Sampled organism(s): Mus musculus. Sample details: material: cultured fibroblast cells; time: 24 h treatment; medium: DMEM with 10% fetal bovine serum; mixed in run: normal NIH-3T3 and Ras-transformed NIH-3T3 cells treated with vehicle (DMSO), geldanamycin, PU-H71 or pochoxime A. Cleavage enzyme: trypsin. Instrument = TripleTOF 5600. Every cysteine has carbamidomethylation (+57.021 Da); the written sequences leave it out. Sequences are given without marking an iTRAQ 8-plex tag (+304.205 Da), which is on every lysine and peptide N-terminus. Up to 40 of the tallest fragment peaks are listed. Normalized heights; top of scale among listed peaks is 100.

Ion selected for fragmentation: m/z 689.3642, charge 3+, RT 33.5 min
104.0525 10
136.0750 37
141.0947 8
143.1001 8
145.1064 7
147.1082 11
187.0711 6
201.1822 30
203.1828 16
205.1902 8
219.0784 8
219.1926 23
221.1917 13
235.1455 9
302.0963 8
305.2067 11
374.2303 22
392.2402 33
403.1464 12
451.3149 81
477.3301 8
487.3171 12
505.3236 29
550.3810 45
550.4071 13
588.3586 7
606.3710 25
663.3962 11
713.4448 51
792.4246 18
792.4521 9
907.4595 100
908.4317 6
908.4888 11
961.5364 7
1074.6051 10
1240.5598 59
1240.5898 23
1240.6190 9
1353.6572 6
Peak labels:
y1 +K	451.3149
y2 +V	550.3810
y3 +Y	713.4448
b1 +S	392.2402
b2 +I	505.3236
b3 +T	606.3710
b4 +G	663.3962
b5 +E	792.4246
b6 +D	907.4595
b9 +MSD	1240.5598
b10 +I	1353.6572
b2-H2O	487.3171
b3-H2O	588.3586
a2	477.3301
int(GE)	187.0711
int(MS)	219.0784
int(GED)	302.0963
int(TGED)	403.1464
M immonium	104.0525
Y immonium	136.0750
Shortlist:
* SITGEDMSDIYVK	99%
Chemical formula: C76[13C]14H148N20[15N]2O30S; Error: -7.5 ppm; Cleavages seen: 10 of 12; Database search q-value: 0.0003; From protein: Myoferlin (Myof, Q69ZN7); Location: 1793-1805; Organism: Mus musculus; Measured neutral mass: 2065.071 Da